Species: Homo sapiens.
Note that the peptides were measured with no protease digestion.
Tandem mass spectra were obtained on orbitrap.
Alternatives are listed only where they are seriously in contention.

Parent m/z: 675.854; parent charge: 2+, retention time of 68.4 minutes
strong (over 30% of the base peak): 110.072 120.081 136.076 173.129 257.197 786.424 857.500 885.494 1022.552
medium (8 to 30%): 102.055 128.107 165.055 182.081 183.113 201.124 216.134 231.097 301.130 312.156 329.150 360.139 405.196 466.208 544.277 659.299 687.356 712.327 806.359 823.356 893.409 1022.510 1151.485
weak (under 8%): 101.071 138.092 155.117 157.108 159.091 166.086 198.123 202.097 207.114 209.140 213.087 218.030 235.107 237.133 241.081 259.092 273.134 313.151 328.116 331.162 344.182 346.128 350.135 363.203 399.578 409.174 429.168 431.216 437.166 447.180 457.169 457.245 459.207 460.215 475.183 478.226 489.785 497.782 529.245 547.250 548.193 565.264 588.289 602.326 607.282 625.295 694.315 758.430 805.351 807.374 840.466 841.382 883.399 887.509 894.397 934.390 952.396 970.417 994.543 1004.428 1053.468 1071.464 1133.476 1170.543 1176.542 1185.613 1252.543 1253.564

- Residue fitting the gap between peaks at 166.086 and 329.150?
  Spacing 163.064 -> tyrosine (Y), residue mass 163.063.

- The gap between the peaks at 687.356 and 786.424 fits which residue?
  The peaks are 99.068 apart, matching valine (V) with residue mass 99.068.

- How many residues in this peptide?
  The peptide has 11 residues.

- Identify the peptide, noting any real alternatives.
  * RYPNGVVVHYF | 99%

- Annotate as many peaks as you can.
  110.072	imm. H
120.081	imm. F
136.076	imm. Y
166.086	y1
329.150	y2
344.182	b6^2
466.208	y3
588.289	b5
687.356	b6
758.430	a7
786.424	b7
857.500	a8
885.494	b8
1022.552	b9
1185.613	b10

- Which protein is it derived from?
  Vam6/Vps39-like protein (VPS39, Q96JC1), residues 866 to 876.

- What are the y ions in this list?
  y1, y2 and y3.

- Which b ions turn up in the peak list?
  b5, b6, b7, b8, b9 and b10.

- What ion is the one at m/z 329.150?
  m/z 329.150, ion y2, the last 2 residues (YF), charge 1+.